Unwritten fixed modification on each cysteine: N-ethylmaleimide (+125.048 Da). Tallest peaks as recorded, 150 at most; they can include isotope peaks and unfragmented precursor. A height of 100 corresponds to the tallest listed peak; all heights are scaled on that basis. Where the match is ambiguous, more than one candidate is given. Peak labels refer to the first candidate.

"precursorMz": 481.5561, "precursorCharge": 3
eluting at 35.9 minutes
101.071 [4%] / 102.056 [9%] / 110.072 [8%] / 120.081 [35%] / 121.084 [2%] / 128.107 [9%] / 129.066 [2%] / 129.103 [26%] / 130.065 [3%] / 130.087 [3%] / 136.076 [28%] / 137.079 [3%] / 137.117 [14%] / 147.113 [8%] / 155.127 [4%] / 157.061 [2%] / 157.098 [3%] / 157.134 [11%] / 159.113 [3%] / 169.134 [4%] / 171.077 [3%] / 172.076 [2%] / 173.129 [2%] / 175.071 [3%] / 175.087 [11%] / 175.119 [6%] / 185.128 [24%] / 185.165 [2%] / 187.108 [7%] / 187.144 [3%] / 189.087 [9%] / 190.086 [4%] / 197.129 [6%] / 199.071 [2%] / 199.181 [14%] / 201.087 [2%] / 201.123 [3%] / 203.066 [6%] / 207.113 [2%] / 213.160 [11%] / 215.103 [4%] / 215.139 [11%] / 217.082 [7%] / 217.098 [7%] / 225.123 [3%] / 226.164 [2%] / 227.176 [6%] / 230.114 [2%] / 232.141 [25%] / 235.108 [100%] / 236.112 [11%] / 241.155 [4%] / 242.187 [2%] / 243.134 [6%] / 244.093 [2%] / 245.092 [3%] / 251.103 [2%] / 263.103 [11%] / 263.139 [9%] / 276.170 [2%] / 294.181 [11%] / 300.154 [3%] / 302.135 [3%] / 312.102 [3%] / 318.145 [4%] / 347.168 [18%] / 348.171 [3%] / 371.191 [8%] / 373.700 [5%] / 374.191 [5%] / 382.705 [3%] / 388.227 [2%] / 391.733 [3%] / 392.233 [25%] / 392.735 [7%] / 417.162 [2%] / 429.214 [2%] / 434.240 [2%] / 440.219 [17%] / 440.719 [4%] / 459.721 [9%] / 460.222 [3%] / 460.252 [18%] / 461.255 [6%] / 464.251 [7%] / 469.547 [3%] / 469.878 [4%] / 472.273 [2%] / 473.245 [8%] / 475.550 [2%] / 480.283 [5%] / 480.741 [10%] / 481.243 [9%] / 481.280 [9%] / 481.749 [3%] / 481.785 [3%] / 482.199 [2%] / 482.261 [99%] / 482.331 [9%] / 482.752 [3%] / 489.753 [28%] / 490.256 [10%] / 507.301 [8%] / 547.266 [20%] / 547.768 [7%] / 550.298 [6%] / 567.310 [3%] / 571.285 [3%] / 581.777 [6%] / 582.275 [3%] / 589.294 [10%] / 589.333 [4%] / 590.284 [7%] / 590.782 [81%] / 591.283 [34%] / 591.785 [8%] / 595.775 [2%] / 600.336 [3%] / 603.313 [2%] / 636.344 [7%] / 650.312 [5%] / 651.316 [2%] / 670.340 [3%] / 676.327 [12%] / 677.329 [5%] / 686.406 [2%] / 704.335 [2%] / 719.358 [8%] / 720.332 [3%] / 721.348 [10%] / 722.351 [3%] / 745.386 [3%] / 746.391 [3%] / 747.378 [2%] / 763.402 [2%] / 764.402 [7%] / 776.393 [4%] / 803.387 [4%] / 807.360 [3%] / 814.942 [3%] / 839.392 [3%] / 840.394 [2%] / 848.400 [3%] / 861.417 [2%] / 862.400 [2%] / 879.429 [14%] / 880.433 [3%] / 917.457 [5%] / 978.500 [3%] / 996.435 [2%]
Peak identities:
101.071 immonium Q
102.056 immonium E
120.081 immonium F
121.084 immonium F 13C
175.071 int SD-28
185.128 y1
187.108 int DV-28
203.066 int SD
215.103 int DV
235.108 a2
236.112 a2 13C
244.093 int DQ
245.092 b2-18
263.103 b2
300.154 y2
302.135 int SDV
371.191 y3
373.700 y6-18(2+)
374.191 y6-17(2+)
382.705 y6(2+)
417.162 int SDVD
440.219 y7(2+)
440.719 y7(2+) 13C
475.550 prec-18(3+)
489.753 y8(2+)
490.256 y8(2+) 13C
507.301 y4
547.266 y9(2+)
547.768 y9(2+) 13C
581.777 y10-18(2+)
582.275 y10-18(2+) 13C
590.782 y10(2+)
591.283 y10(2+) 13C
591.785 y10(2+) 13C2
636.344 y5
747.378 y6-17
764.402 y6
861.417 y7-18
862.400 y7-17
879.429 y7
880.433 y7 13C
978.500 y8
Sequence: DFSDVDQEK[Label:13C(6)15N(2)]ADR[Label:13C(6)15N(4)] [firm]
PTMs: a heavy SILAC label on K9 and a heavy SILAC label on R12
Formula: C46[13C]12H89N11[15N]6O25
Monoisotopic mass: 1441.6440 Da
Explained intensity: 42%
Bonds covered: 10 of 11
From protein: LD14179p (Dmel\CG17249, Q9W0B6)
Measured neutral mass: 1441.646 Da

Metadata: The sample analysed here came from Drosophila melanogaster. Sample details: strain: S2R+; material: cells; silac mix: Hakai knockdown (heavy) vs lacZ control knockdown (light), forward. The peptides come from proteins digested with trypsin. Mass spectrometer Q Exactive Plus, fragmentation HCD.